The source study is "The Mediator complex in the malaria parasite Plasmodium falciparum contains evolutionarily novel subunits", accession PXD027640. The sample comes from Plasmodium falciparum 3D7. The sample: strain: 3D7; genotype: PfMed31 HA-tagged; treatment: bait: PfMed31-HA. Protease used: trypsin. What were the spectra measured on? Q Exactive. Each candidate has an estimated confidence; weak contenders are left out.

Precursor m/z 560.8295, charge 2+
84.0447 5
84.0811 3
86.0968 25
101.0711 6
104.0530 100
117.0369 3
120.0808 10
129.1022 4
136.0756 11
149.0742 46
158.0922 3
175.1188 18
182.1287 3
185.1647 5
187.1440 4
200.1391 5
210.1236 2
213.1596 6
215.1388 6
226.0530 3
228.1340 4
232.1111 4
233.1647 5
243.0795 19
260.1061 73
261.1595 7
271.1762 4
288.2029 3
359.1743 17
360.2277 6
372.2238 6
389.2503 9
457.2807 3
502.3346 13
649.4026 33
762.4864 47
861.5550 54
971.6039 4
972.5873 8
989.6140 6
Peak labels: 84.0447 (immonium Q-NH3) | 86.0968 (immonium L/I) | 101.0711 (immonium Q) | 104.0530 (immonium M) | 120.0808 (immonium F) | 158.0922 (y(1)-NH3) | 175.1188 (y(1)) | 185.1647 (internal-VL-CO) | 187.1440 (internal-IT-CO) | 200.1391 (internal-QV-CO) | 213.1596 (internal-VL) | 215.1388 (internal-IT) | 228.1340 (internal-QV) | 232.1111 (a(2)) | 233.1647 (internal-LF-CO) | 243.0795 (b(2)-NH3) | 260.1061 (b(2)) | 261.1595 (internal-LF) | 271.1762 (y(2)-NH3) | 288.2029 (y(2)) | 359.1743 (b(3)) | 360.2277 (internal-VLF) | 372.2238 (y(3)-NH3) | 389.2503 (y(3)) | 502.3346 (y(4)) | 649.4026 (y(5)) | 762.4864 (y(6)) | 861.5550 (y(7)) | 971.6039 (y(8)-H2O) | 972.5873 (y(8)-NH3) | 989.6140 (y(8))
Top hit: MQVLFITLR
ID confidence: 0.99
Next best: none close
Modifications: none | Formula: C52H89N13O12S | Theoretical neutral mass: 1119.6474 Da | Matched intensity: 87% | Protein: High molecular weight rhoptry protein 2 (RhopH2, C0H571) | Protein's organism: Plasmodium falciparum | Neutral mass: 1119.644 Da